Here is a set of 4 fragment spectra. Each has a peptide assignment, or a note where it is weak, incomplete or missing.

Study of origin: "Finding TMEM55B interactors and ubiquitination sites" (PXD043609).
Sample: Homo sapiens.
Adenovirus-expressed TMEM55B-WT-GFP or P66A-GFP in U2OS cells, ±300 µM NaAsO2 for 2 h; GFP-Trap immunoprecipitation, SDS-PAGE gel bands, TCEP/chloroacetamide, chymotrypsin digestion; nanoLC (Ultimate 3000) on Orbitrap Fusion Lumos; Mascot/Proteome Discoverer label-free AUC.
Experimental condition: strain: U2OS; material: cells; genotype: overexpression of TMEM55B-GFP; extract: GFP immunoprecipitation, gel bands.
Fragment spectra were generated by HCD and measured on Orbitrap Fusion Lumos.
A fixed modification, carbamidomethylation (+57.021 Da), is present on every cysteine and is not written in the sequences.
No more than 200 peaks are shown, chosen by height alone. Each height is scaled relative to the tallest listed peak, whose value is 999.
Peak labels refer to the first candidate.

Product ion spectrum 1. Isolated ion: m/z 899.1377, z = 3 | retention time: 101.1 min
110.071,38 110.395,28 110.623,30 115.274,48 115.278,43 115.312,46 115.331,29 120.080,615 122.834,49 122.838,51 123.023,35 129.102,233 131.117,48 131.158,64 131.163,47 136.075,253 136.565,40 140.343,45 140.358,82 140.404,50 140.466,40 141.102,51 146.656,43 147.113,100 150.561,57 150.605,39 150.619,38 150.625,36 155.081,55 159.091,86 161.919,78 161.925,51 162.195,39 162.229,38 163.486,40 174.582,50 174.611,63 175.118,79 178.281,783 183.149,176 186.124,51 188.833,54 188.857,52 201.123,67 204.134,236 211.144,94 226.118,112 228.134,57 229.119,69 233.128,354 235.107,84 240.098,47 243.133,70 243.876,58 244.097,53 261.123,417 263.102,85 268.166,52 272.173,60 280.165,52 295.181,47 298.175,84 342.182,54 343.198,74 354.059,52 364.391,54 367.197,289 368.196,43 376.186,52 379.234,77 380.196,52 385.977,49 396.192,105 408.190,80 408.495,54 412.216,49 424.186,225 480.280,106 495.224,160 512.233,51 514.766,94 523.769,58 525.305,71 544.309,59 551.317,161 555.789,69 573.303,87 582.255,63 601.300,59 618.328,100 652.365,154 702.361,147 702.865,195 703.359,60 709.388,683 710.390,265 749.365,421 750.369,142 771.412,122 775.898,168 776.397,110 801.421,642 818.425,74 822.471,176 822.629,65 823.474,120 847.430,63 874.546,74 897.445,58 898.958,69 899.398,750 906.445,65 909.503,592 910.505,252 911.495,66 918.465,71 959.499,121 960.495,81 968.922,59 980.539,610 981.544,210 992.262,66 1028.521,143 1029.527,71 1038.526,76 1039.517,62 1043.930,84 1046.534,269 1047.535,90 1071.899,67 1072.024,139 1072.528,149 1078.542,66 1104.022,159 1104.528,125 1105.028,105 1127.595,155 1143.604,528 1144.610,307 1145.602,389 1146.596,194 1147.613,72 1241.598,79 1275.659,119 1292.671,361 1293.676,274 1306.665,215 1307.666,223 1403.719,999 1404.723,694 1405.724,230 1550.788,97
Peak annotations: Imm-F at 120.080, y1-H2O at 129.102, Imm-Y at 136.075, y1 at 147.113, int. PL-CO at 183.149, y2-H2O at 186.124, a2 at 201.123, y2 at 204.134, int. PL at 211.144, b2 at 229.119, int. PY-CO at 233.128, int. YA at 235.107, int. PY at 261.123, int. DF at 263.102, int. PLS-H2O at 280.165, int. PLS at 298.175, int. MPL at 342.182, int. LGTA at 343.198, y3 at 367.197, b3 at 376.186, int. FPY at 408.190, int. PYY at 424.186, y4 at 480.280, int. PYYA at 495.224, b9-H2O(2+) at 514.766, b9(2+) at 523.769, int. PLSVF at 544.309, y5 at 551.317, b10(2+) at 573.303, int. PYYAS at 582.255, b5-NH3 at 601.300, b5 at 618.328, y6 at 652.365, y13(2+) at 702.361, y13(2+) isotope at 702.865, y7 at 709.388, y7 isotope at 710.390, b6 at 749.365, b6 isotope at 750.369, y14(2+) at 775.898, y14(2+) isotope at 776.397, y8 at 822.471, y8 isotope at 823.474, y9 at 909.503, y9 isotope at 910.505, b8 at 959.499, b8 isotope at 960.495, y10 at 980.539, y10 isotope at 981.544, b9-H2O at 1028.521, b9-H2O isotope at 1029.527, b9 at 1046.534, b9 isotope at 1047.535, b10-H2O at 1127.595, y11 at 1143.604, y11 isotope at 1144.610, b10 at 1145.602, b10 isotope at 1146.596, b11 at 1292.671, b11 isotope at 1293.676, y12 at 1306.665, y12 isotope at 1307.666, y13 at 1403.719, y13 isotope at 1404.723, y13 2nd isotope at 1405.724, y14 at 1550.788
Top candidate: LDFNKMPLSVFPYYASLGTALYGK
Confidence: good, 90%
Formula: C129H191N27O34S; Matched intensity: 66%; Bond coverage: 20 of 23; Protein's organism: Homo sapiens; Order not fixed by the main ion series: L1-D2, N4-K5, P7-L8

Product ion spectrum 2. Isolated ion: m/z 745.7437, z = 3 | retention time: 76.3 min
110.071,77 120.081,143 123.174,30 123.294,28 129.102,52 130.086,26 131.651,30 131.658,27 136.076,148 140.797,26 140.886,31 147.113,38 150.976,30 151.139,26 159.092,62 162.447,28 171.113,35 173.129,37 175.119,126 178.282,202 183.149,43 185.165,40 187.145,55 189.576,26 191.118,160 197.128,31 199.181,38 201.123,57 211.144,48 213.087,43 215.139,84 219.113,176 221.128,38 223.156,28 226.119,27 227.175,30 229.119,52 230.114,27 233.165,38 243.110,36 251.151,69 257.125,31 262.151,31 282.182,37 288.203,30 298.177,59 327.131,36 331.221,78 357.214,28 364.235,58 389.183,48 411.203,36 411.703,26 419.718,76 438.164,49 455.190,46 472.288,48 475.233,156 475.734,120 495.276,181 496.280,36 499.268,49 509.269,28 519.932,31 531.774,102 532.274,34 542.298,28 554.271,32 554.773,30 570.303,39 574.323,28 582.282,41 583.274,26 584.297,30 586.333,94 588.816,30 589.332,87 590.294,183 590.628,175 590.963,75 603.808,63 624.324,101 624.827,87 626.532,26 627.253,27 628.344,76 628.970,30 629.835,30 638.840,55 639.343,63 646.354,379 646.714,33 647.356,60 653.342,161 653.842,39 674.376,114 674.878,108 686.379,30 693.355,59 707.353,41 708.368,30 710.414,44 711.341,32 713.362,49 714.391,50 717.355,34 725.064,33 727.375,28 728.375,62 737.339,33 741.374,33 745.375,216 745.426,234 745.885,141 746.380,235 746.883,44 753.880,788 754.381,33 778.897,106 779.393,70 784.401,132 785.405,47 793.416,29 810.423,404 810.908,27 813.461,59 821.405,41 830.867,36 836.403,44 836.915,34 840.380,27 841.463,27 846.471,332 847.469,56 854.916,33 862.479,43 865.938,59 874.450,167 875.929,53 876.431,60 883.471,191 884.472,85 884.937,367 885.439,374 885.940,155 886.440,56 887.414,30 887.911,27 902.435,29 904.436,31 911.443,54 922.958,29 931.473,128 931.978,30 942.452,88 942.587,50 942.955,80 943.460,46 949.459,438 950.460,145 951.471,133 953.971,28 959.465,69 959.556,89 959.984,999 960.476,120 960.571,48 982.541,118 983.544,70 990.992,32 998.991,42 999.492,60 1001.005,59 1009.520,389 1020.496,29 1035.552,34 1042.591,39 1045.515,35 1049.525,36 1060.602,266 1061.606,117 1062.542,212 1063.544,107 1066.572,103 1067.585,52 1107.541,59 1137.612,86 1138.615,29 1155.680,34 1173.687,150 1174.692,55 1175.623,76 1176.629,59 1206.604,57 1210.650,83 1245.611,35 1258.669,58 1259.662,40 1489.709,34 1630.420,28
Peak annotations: Imm-H at 110.071, y1-H2O at 129.102, y1-NH3 at 130.086, y1 at 147.113, a2 at 223.156, b2 at 251.151, int. PDN at 327.131, y4-NH3 at 357.214, b3 at 364.235, b7(2+) at 411.203, b7(2+) isotope at 411.703, int. PDNQ at 455.190, b8(2+) at 475.233, b8(2+) isotope at 475.734, b4 at 495.276, b4 isotope at 496.280, b9(2+) at 531.774, b9(2+) isotope at 532.274, b5-H2O at 574.323, y6 at 589.332, y7-H2O at 628.344, b11-H2O(2+) at 629.835, b11(2+) at 638.840, b11(2+) isotope at 639.343, y7 at 646.354, y7 isotope at 647.356, b12-H2O(2+) at 686.379, b6 at 707.353, b7 at 821.405, y9 at 846.471, y9 isotope at 847.469, b8 at 949.459, b8 isotope at 950.460, b8 2nd isotope at 951.471, y10 at 959.556, y11-H2O at 1042.591, b9-NH3 at 1045.515, y11 at 1060.602, y11 isotope at 1061.606, b9 at 1062.542, b9 isotope at 1063.544, y12-H2O at 1155.680, y12 at 1173.687, y12 isotope at 1174.692, b10 at 1175.623, b10 isotope at 1176.629, b11-H2O at 1258.669, b11-H2O isotope at 1259.662
Top candidate: HLLMPDNQIITLTVGTNGGLK
Confidence: firm, 99%
Formula: C98H167N27O30S; Matched intensity: 27%; Bond coverage: 13 of 20; Protein's organism: Homo sapiens; Order not fixed by the main ion series: H1-L2, P5-D6, T13-V14, T16-L20

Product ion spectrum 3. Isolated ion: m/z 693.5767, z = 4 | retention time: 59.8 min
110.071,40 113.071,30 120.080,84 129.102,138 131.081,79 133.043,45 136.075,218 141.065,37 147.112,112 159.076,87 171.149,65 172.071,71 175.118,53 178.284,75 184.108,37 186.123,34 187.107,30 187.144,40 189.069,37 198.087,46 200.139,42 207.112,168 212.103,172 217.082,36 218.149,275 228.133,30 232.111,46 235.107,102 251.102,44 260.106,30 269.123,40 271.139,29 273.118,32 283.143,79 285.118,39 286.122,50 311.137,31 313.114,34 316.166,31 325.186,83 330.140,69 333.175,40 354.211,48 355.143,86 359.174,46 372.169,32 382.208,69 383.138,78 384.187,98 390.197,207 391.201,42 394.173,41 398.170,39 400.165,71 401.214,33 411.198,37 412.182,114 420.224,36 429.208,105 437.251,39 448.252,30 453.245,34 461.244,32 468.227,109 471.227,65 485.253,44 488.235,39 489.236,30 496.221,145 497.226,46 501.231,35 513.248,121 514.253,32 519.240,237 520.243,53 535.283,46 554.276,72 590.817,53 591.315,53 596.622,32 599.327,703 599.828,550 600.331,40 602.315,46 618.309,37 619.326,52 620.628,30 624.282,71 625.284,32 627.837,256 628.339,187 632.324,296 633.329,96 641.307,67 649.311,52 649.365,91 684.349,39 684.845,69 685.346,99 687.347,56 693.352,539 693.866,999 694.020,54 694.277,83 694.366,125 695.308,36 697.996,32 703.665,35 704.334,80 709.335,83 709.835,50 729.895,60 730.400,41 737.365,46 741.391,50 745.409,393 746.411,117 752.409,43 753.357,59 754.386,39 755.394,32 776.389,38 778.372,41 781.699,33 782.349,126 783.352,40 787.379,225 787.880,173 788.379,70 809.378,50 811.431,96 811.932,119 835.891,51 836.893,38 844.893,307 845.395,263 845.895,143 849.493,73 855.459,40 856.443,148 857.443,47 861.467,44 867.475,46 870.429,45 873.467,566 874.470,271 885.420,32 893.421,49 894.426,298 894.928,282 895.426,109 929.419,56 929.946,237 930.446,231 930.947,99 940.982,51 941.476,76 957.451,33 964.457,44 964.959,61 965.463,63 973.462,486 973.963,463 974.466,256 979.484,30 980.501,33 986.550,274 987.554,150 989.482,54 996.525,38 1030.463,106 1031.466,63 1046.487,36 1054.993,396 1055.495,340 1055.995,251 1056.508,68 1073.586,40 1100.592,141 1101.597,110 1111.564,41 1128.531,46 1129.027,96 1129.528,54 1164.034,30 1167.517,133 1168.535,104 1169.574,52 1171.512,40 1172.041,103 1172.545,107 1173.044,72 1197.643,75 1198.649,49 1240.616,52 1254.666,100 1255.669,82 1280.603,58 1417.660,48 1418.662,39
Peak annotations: Imm-H at 110.071, Imm-F at 120.080, a2 at 131.081, Imm-C(cam) at 133.043, Imm-Y at 136.075, b2-H2O at 141.065, b2 at 159.076, y1 at 175.118, b3-H2O at 198.087, int. GNV at 271.139, int. TGN at 273.118, b4-NH3 at 313.114, b4 at 330.140, int. SFY at 398.170, a5 at 401.214, b5-H2O at 411.198, b5-NH3 at 412.182, b5 at 429.208, y4 at 448.252, y5 at 535.283, y16(3+) at 596.622, y18(3+) at 649.311, y6 at 695.308, y19(3+) at 703.665, y12(2+) at 709.335, y12(2+) isotope at 709.835, y14-H2O(2+) at 778.372, y21(3+) at 781.699, y7 at 782.349, y7 isotope at 783.352, y14(2+) at 787.379, y14(2+) isotope at 787.880, y14(2+) 2nd isotope at 788.379, y15-H2O(2+) at 835.891, y15(2+) at 844.893, y15(2+) isotope at 845.395, y15(2+) 2nd isotope at 845.895, y16-H2O(2+) at 885.420, y16(2+) at 894.426, y16(2+) isotope at 894.928, y16(2+) 2nd isotope at 895.426, y8 at 929.419, y17(2+) at 929.946, y17(2+) isotope at 930.446, y17(2+) 2nd isotope at 930.947, y18-H2O(2+) at 964.457, y18-H2O(2+) isotope at 964.959, y18-H2O(2+) 2nd isotope at 965.463, y18(2+) at 973.462, y18(2+) isotope at 973.963, y18(2+) 2nd isotope at 974.466, y9 at 1030.463, y9 isotope at 1031.466, y19-NH3(2+) at 1046.487, y19(2+) at 1054.993, y19(2+) isotope at 1055.495, y19(2+) 2nd isotope at 1055.995, y20(2+) at 1128.531, y20(2+) isotope at 1129.027, y20(2+) 2nd isotope at 1129.528, y10 at 1167.517, y21(2+) at 1172.041, y21(2+) isotope at 1172.545, y21(2+) 2nd isotope at 1173.044, y11 at 1280.603, y12 at 1417.660, y12 isotope at 1418.662
Top candidate: GTGNVSFYSAVDGVHLHTFSCSSVSR
Confidence: firm, 99%
Formula: C119H179N35O40S; Matched intensity: 37%; Bond coverage: 20 of 25; Protein's organism: Homo sapiens; Order not fixed by the main ion series: G1-T2, G3-N4, G13-V14, S23-S25

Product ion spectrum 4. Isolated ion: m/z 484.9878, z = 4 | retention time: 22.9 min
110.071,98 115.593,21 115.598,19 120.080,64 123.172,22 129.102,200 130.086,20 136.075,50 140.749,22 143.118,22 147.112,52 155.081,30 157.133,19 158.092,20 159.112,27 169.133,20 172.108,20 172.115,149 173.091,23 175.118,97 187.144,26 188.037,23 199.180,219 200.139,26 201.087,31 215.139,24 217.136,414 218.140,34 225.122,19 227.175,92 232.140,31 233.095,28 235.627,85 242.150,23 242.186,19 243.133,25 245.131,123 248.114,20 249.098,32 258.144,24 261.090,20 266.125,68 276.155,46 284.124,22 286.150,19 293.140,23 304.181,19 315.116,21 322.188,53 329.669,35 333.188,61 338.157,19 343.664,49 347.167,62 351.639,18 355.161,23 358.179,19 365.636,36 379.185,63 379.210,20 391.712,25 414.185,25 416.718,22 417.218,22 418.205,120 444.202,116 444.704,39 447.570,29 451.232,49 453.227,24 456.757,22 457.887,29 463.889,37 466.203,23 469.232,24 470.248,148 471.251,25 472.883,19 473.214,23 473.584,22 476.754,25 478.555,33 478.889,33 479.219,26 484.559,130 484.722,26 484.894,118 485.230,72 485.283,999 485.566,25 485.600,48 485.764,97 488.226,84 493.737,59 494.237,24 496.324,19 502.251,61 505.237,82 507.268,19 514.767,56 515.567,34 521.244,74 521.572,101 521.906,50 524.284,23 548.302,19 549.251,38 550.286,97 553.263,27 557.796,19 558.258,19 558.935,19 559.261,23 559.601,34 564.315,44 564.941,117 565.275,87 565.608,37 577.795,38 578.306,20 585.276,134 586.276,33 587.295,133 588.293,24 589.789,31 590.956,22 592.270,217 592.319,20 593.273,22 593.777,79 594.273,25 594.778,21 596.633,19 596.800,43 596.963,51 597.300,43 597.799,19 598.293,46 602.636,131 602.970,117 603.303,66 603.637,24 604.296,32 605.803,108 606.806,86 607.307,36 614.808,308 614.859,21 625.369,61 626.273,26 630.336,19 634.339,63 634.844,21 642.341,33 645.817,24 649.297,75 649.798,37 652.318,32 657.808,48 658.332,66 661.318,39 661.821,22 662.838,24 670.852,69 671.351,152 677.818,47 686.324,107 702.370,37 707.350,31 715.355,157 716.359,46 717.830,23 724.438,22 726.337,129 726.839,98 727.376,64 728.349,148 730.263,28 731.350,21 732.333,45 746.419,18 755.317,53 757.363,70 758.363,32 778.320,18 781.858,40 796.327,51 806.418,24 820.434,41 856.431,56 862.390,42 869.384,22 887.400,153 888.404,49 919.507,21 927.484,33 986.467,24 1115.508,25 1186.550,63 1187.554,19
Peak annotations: Imm-H at 110.071, y1-NH3 at 158.092, y1 at 175.118, y2 at 232.140, y4(2+) at 235.627, y5(2+) at 293.140, y3 at 333.188, y6(2+) at 343.664, y7(2+) at 379.185, y4-NH3 at 453.227, y4 at 470.248, y4 isotope at 471.251, y15(3+) at 559.601, y5 at 585.276, y5 isotope at 586.276, y6 at 686.324, y7 at 757.363, y7 isotope at 758.363
Top candidate: M[Oxidation]LLQHQAEVNATDHTGR
Confidence: tentative, 45%
Runners-up: MLLQH[Oxidation]QAEVNATDHTGR, tentative, 45%
Protein's organism: Homo sapiens